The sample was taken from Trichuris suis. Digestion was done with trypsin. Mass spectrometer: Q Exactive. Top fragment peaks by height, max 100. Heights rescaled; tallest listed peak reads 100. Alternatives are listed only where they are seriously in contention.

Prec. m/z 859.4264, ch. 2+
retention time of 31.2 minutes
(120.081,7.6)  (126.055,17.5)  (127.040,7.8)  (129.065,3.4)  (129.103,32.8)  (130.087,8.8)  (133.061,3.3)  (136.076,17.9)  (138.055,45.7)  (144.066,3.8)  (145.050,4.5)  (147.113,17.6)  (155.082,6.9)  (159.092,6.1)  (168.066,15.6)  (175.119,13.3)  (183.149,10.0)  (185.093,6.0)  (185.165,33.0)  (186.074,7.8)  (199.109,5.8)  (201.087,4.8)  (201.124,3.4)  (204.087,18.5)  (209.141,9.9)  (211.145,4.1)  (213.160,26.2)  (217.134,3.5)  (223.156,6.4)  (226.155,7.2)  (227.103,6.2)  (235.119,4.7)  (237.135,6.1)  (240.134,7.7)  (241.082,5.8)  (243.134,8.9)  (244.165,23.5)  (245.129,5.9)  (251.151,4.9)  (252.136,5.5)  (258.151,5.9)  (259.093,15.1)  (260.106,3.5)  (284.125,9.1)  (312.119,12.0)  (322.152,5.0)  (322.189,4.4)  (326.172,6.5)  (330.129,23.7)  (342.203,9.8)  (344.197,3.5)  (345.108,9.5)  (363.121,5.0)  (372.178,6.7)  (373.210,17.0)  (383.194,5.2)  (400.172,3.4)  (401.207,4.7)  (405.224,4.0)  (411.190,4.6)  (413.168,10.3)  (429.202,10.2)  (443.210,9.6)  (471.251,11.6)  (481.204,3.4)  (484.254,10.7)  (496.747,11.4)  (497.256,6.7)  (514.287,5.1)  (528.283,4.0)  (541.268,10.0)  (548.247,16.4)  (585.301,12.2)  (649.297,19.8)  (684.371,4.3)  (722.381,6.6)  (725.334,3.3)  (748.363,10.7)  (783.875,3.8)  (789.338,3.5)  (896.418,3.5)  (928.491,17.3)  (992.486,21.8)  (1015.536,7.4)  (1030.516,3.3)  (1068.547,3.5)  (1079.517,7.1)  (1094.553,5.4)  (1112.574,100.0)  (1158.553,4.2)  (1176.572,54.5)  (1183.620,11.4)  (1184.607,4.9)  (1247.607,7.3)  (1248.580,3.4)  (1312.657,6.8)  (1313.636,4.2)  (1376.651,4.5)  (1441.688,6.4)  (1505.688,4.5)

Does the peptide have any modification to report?
Yes. Modification entry: oxidation on M14.

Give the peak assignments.
y1 +R at 175.119, y2 +M[+15.9949] at 322.152, y4 +PE at 548.247, y5 +T at 649.297, y6 +V at 748.363, y8 +PF at 992.486, y8++ at 496.747, y9 +S at 1079.517, y10 +P at 1176.572, y11 +A at 1247.607, y12 +E at 1376.651, y13 +E at 1505.688, b2 +VI at 213.160, b3 +E at 342.203, y4-CH4SO at 484.254, y5-CH4SO at 585.301, y6-CH4SO at 684.371, y8-CH4SO at 928.491, y10-CH4SO at 1112.574, y10-H2O at 1158.553, y12-CH4SO at 1312.657, y13-CH4SO at 1441.688, a2 at 185.165, internal EEA-H2O at 312.119, internal EEA at 330.129, internal PFV at 344.197, internal IEE at 372.178, internal IEEA at 443.210, internal PSPFV at 528.283, immonium F at 120.081

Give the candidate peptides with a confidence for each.
VIEEAPSPFVTPEM[+15.9949]R - 0.99

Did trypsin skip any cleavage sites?
The peptide contains none.

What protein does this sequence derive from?
Propionyl-CoA carboxylase alpha chain, mitochondrial (M514_17797, A0A085NKE2), residues 233 to 247 (not unique: other genes encoding it, 1).

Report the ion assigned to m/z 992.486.
For m/z 992.486, the assignment is y8: the last 8 residues (PFVTPEMR), charge 1+.